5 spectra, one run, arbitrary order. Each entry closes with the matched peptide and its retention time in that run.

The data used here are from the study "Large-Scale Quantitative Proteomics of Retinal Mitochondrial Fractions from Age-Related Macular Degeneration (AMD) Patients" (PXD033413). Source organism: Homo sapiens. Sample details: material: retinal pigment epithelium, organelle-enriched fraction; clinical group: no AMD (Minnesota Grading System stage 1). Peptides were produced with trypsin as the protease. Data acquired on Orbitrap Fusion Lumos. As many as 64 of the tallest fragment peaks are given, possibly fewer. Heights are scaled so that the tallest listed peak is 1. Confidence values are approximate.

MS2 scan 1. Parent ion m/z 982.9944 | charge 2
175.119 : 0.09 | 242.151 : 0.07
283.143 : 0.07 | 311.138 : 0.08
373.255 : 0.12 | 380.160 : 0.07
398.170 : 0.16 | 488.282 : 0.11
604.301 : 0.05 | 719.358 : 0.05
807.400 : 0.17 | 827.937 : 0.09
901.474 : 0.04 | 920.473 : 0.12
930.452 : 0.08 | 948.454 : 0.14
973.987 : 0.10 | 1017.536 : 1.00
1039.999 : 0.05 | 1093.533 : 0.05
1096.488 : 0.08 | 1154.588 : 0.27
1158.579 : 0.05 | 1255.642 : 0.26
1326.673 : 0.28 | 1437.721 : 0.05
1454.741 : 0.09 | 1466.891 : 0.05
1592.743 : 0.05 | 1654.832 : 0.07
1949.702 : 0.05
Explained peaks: 175.119 -> y1; 373.255 -> y3; 488.282 -> y4; 807.400 -> y7; 920.473 -> y8; 1017.536 -> y9; 1154.588 -> y10; 1255.642 -> y11; 1326.673 -> y12; 1454.741 -> y13; 1654.832 -> y15; 827.937 -> y15^2; 901.474 -> y16^2; 311.138 -> b2; 398.170 -> b3; 948.454 -> b8; 1158.579 -> b10; 1592.743 -> b14; 1437.721 -> y13-NH3; 719.358 -> y13-NH3^2; 380.160 -> b3-H2O; 930.452 -> b8-H2O; 283.143 -> a2; 973.987 -> precursor-H2O^2; 242.151 -> internal LQ
Rank 1: YFSLQATHPLGFDDVVR
Conf.: 99%
Recorded at 101.4 min

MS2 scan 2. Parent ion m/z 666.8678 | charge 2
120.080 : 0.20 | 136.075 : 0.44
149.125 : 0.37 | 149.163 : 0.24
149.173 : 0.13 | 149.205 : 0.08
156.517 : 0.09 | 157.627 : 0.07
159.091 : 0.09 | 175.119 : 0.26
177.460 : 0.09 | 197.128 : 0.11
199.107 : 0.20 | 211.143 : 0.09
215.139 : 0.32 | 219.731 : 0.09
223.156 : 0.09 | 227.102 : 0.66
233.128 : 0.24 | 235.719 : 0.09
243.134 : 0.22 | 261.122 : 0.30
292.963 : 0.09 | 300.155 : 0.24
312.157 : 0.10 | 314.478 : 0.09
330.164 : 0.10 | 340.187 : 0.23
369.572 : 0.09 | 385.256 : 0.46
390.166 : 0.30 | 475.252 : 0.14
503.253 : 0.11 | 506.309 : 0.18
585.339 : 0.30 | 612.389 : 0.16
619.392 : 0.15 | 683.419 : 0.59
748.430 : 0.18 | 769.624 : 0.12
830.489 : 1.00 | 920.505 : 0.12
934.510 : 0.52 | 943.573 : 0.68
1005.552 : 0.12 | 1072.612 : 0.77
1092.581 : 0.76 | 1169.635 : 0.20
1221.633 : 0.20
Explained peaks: 175.119 -> y1; 385.256 -> y3; 612.389 -> y5; 683.419 -> y6; 830.489 -> y7; 943.573 -> y8; 1072.612 -> y9; 585.339 -> y10^2; 261.122 -> b2; 390.166 -> b3; 503.253 -> b4; 233.128 -> a2; 475.252 -> a4; 199.107 -> internal PE-CO; 211.143 -> internal LP; 227.102 -> internal PE; 340.187 -> internal PEL; 120.080 -> immonium F; 136.075 -> immonium Y
Rank 1: YPELFANLPIR
Conf.: 99%
Likely co-fragmented peptide: LESAWEIAFIR, 2+, precursor 667.86. Ions: 243.134 -> b2; 330.164 -> b3; 506.309 -> y4; 619.392 -> y5; 748.430 -> y6; 934.510 -> y7; 1005.552 -> y8; 1092.581 -> y9; 1221.633 -> y10
Recorded at 124.7 min

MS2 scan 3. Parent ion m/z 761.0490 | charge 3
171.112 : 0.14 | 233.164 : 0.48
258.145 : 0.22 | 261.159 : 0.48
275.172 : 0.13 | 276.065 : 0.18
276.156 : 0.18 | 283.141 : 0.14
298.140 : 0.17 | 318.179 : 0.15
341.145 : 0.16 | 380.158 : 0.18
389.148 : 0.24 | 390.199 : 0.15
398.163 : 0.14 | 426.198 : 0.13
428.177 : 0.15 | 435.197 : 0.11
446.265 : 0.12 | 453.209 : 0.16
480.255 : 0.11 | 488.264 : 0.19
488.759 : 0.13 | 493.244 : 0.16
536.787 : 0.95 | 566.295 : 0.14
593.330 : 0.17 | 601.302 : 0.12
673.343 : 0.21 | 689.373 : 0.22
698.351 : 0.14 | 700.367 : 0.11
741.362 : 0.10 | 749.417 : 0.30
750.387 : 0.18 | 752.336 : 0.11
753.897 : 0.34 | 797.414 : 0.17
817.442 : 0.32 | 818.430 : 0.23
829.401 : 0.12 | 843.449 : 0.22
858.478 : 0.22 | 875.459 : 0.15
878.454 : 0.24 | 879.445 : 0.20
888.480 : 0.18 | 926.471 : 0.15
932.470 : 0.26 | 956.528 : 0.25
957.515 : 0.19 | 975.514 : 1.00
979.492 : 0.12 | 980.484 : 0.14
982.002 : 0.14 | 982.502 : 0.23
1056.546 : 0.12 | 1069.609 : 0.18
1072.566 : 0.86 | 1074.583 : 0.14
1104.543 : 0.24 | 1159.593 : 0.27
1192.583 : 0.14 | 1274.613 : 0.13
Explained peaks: 276.156 -> y2; 446.265 -> y4; 593.330 -> y5; 749.417 -> y7; 878.454 -> y8; 975.514 -> y9; 488.264 -> y9^2; 1072.566 -> y10; 536.787 -> y10^2; 1159.593 -> y11; 1274.613 -> y12; 673.343 -> y13^2; 750.387 -> y15^2; 829.401 -> y17^2; 261.159 -> b2; 879.445 -> b8; 258.145 -> y2-H2O; 957.515 -> y9-H2O; 741.362 -> y15-H2O^2; 493.244 -> b4-H2O; 1104.543 -> b11-H2O; 233.164 -> a2; 171.112 -> internal AV; 283.141 -> internal GPGA; 318.179 -> internal VFA; 341.145 -> internal PGAD; 428.177 -> internal PGADS
Rank 1: IFYSITGPGADSPPEGVFAVEK
Conf.: 99%
Recorded at 117.6 min

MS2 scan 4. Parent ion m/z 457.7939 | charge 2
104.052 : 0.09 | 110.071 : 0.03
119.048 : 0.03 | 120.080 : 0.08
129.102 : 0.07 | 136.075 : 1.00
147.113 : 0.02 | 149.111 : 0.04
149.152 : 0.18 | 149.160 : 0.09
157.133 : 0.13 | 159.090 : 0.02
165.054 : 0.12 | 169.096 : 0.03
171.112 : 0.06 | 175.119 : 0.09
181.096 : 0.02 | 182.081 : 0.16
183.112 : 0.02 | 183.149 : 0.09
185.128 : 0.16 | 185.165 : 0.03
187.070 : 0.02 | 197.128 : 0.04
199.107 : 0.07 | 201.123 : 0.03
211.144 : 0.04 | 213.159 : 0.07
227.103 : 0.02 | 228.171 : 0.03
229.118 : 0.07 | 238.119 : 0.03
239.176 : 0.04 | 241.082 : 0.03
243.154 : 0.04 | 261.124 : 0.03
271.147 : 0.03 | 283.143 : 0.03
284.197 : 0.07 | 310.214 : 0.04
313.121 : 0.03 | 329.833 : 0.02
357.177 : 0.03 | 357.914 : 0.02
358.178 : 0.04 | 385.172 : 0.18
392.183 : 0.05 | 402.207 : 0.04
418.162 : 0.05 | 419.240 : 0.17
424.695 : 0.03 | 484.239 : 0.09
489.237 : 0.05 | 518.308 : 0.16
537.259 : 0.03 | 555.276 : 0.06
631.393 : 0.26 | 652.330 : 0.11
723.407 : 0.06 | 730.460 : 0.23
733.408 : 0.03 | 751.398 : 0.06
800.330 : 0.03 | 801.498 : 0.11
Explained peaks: 175.119 -> y1; 419.240 -> y3; 518.308 -> y4; 631.393 -> y5; 730.460 -> y6; 801.498 -> y7; 185.128 -> b2; 284.197 -> b3; 157.133 -> a2; 310.214 -> internal LVP; 120.080 -> immonium F
Rank 1: LAVLVPFR
Conf.: 99%
Recorded at 97.8 min

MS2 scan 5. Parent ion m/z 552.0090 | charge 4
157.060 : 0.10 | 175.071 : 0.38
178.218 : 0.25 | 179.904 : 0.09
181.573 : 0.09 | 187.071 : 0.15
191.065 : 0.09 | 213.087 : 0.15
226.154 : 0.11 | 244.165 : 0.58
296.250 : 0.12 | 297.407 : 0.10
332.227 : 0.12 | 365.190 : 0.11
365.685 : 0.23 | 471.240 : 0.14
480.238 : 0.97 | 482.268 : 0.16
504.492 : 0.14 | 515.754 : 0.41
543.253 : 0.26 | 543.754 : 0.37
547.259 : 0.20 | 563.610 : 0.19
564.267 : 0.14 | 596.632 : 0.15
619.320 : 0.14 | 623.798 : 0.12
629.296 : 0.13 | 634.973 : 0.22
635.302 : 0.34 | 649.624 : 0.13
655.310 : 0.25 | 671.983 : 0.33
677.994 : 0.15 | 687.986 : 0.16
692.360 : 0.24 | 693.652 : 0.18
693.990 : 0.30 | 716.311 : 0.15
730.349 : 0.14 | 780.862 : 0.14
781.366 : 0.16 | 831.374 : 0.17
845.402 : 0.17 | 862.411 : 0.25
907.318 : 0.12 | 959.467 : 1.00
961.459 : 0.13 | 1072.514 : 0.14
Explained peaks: 244.165 -> y2; 482.268 -> y4; 619.320 -> y5; 862.411 -> y7; 959.467 -> y8; 480.238 -> y8^2; 515.754 -> y9^2; 780.862 -> y15^2; 563.610 -> y16^3; 596.632 -> y17^3; 634.973 -> y18^3; 175.071 -> b2; 831.374 -> b8; 226.154 -> y2-H2O; 730.349 -> y6-NH3; 365.190 -> y6-H2O^2; 365.685 -> y6-NH3^2; 845.402 -> y7-NH3; 471.240 -> y8-H2O^2; 157.060 -> b2-H2O; 187.071 -> internal GE; 213.087 -> internal PD; 716.311 -> internal PDQHTH; 635.302 -> y18^3 13C; 781.366 -> y15^2 13C
Rank 1: SSQDVKGEEGSAAPDQHTHPK
Conf.: 99%
Recorded at 19.8 min